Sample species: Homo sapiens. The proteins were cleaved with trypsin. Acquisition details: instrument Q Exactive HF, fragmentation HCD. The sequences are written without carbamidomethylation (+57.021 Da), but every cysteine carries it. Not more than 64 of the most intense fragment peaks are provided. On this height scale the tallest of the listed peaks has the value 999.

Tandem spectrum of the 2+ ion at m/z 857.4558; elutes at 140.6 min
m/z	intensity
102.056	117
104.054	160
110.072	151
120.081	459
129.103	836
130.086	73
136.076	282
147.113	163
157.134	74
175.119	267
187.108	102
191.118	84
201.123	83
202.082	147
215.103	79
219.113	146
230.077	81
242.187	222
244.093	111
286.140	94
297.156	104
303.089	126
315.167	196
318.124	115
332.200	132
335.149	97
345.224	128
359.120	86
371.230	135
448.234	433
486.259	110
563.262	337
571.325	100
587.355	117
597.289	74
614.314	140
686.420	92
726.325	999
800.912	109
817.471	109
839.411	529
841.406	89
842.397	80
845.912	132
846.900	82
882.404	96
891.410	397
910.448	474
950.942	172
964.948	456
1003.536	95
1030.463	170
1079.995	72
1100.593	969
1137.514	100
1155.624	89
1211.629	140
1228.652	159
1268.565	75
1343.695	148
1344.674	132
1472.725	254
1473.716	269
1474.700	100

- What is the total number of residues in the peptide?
  14 residues in total.

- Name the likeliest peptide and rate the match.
  LKEDQPWMVIEGIR [very high]

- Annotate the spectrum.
  102.056 (imm. E), 104.054 (imm. M), 175.119 (y1+), 242.187 (b2+), 345.224 (y3+), 371.230 (b3+), 486.259 (b4+), 587.355 (y5+), 597.289 (b5-NH3+), 614.314 (b5+), 686.420 (y6+), 800.912 (y13++), 817.471 (y7+), 1003.536 (y8+), 1100.593 (y9+), 1211.629 (y10-NH3+), 1228.652 (y10+), 1343.695 (y11+), 1472.725 (y12+), 1473.716 (y12+ isotope)